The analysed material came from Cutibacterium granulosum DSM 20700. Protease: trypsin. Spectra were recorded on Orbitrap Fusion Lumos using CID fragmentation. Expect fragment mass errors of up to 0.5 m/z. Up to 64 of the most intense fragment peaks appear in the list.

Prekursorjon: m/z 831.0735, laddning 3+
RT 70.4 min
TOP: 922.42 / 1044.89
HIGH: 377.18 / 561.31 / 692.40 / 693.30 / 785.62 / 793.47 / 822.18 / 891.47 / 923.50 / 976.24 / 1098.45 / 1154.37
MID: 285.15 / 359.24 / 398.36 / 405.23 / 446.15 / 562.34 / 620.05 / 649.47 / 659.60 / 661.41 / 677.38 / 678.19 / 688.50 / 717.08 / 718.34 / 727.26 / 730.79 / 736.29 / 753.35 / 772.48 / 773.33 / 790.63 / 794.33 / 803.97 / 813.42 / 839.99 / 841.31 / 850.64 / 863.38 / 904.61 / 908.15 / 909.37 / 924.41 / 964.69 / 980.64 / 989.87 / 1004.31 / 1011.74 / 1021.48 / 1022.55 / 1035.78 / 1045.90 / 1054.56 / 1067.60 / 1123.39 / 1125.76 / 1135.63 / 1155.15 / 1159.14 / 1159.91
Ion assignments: [(446.15, "y4"), (561.31, "y5"), (562.34, "y5 isotope"), (620.05, "b11^2+"), (661.41, "b12-H2O^2+"), (677.38, "b6"), (692.40, "y6"), (785.62, "b14^2+"), (793.47, "y7"), (794.33, "y7 isotope"), (850.64, "y15^2+"), (908.15, "y16^2+"), (922.42, "y8"), (923.50, "y8 isotope"), (1021.48, "y9"), (1022.55, "y9 isotope"), (1154.37, "y20^2+"), (1159.14, "b21^2+")]
Match: AILSEYN(+0.98)HPLVTMVETMDEAAR
Confidence: 60%
Also possible: AILSEYNHPLVTMVETMDEAAR selected as M+1 (15%); something else (25%)
Deamidation and a 13C precursor both add about 1 Da.